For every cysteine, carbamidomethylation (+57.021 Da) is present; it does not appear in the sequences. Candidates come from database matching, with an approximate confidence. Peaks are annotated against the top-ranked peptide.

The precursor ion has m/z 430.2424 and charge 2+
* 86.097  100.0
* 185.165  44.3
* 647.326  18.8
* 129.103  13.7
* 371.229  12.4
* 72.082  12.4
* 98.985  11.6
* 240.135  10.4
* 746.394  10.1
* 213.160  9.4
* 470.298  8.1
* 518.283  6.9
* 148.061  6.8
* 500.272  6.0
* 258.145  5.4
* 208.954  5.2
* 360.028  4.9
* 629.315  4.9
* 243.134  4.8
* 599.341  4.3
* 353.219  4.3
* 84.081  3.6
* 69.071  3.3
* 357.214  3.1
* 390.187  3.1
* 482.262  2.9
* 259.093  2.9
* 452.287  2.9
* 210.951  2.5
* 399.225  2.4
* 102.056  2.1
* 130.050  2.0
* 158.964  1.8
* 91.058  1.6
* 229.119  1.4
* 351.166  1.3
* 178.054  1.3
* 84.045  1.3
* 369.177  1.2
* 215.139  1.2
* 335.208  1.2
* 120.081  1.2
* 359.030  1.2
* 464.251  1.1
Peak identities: [(72.08, "immonium V"), (84.05, "immonium E-H2O"), (86.10, "immonium L/I"), (102.06, "immonium E"), (130.05, "y1-H2O+"), (148.06, "y1+"), (185.17, "a2+"), (213.16, "b2+"), (215.14, "internal-LE-CO"), (240.14, "internal-SGL-H2O"), (243.13, "internal-LE"), (258.15, "internal-SGL"), (259.09, "y2-H2O+"), (357.21, "b4+"), (371.23, "internal-SGLL"), (390.19, "y3+"), (452.29, "b5-H2O+"), (470.30, "b5+"), (629.32, "y6-H2O+"), (647.33, "y6+"), (746.39, "y7+")]
Best candidate: IVSGLLEE (0.80); LVGSLELE (0.10)
Different peptides fit this precursor.
Neutral mass: 858.470 Da

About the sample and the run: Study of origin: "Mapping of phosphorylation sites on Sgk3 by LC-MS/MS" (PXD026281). Biological source: Homo sapiens. Experimental condition: strain: Sf9 insect cells (expression host); material: purified recombinant Sgk3 protein; extract: GluC digest. Cleavage enzyme: Glu-C. The peptides were measured on Q Exactive. Where isotope peaks gave a fragment's charge, it was converted to its singly charged m/z.